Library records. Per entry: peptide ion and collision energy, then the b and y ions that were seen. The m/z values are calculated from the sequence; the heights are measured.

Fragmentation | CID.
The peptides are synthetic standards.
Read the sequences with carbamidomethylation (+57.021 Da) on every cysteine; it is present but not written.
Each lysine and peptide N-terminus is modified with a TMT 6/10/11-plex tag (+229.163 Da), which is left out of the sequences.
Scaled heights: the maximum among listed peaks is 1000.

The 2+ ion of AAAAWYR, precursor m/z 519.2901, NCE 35
700.398 : 1000 = b5
514.319 : 380 = b4
863.461 : 380 = b6
443.282 : 340 = b3
737.373 : 270 = y6
175.119 : 230 = y1
301.207 : 190 = b1
372.244 : 160 = b2
666.336 : 150 = y5
595.299 : 80 = y4
338.182 : 60 = y2
524.262 : 10 = y3

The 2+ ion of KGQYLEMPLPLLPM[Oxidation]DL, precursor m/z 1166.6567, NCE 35
1518.875 : 1000 = b9
1842.096 : 920 = b12
921.552 : 830 = b12²⁺
865.010 : 740 = b11²⁺
1308.739 : 680 = b7
759.941 : 590 = b9²⁺
491.217 : 450 = y4
814.438 : 270 = y7
1101.109 : 270 = b15²⁺
1177.698 : 220 = b6
1729.012 : 220 = b11
1024.575 : 160 = y9
1048.656 : 110 = b5
703.399 : 100 = b8²⁺
808.468 : 100 = b10²⁺
604.301 : 90 = y5
935.571 : 60 = b4
772.508 : 40 = b3
1043.596 : 40 = b14²⁺
1405.791 : 40 = b8
587.428 : 30 = b1
394.164 : 10 = y3
927.522 : 10 = y8
970.078 : 10 = b13²⁺
1155.615 : 10 = y10
1284.658 : 10 = y11
1397.742 : 10 = y12

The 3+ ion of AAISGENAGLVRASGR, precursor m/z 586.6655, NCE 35
729.395 : 1000 = y15²⁺
758.425 : 917 = b6
792.439 : 806 = b15²⁺
485.328 : 750 = b3
637.334 : 667 = y13²⁺
693.876 : 583 = y14²⁺
629.382 : 556 = b5
372.244 : 500 = b2
572.361 : 500 = b4
390.210 : 389 = y4
684.893 : 361 = b12²⁺
301.207 : 333 = b1
1000.565 : 278 = y10
872.468 : 222 = b7
443.764 : 167 = y9²⁺
720.412 : 167 = b13²⁺
273.659 : 139 = y5²⁺
763.928 : 139 = b14²⁺
593.818 : 111 = y12²⁺
319.172 : 83 = y3
408.246 : 83 = y8²⁺
565.307 : 83 = y11²⁺
815.485 : 83 = y8
943.505 : 83 = b8
175.119 : 56 = y1
546.311 : 56 = y5
645.379 : 56 = y6
1113.610 : 56 = b10
232.140 : 28 = y2
1212.679 : 28 = b11

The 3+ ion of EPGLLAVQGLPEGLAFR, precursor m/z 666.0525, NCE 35
789.425 : 1000 = y7
959.531 : 256 = y9
810.492 : 244 = b6
395.216 : 140 = y7²⁺
626.371 : 116 = b4
909.561 : 105 = b7
393.224 : 93 = y3
1087.589 : 81 = y10
544.298 : 70 = y10²⁺
739.455 : 70 = b5
902.509 : 70 = y8
1207.725 : 70 = b10
593.833 : 58 = y11²⁺
322.187 : 47 = y2
563.330 : 47 = y5
1094.641 : 47 = b9
451.758 : 35 = y8²⁺
359.213 : 23 = b1
456.266 : 23 = b2
629.351 : 23 = y12²⁺
692.373 : 23 = y6
506.309 : 12 = y4
1037.619 : 12 = b8

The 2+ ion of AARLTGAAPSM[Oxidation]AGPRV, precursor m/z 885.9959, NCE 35
941.573 : 1000 = b8
528.346 : 667 = b3
827.456 : 333 = b15²⁺
1243.646 : 333 = y13